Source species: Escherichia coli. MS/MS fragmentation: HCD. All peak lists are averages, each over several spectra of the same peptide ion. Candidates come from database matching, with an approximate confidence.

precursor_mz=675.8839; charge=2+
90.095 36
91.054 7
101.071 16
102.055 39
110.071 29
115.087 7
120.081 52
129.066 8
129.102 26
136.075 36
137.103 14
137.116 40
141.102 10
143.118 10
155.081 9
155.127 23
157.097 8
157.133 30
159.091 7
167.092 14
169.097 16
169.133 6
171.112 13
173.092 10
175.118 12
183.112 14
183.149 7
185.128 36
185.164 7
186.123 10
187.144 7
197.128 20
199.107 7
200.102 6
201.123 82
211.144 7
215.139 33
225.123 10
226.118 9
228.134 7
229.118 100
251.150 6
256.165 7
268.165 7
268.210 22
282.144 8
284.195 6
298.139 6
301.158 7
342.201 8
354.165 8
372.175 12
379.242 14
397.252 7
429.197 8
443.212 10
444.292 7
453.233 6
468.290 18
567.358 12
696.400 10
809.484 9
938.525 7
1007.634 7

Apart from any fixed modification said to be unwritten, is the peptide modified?
Yes, it is modified: a heavy SILAC label on K12.

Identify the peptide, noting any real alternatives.
1. VEALEIEVAELK(+8.01): 99%

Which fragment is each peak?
[(155.127, "y1"), (268.210, "y2"), (397.252, "y3"), (468.290, "y4"), (567.358, "y5"), (696.400, "y6"), (809.484, "y7"), (938.525, "y8"), (229.118, "b2"), (137.116, "y1-H2O"), (379.242, "y3-H2O"), (282.144, "b3-H2O"), (201.123, "a2"), (342.201, "int(IEV)"), (354.165, "int(EIE-H2O)"), (372.175, "int(EIE)"), (429.197, "int(EVAE)"), (443.212, "int(EALE)"), (102.055, "Imm-E")]

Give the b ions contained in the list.
b2.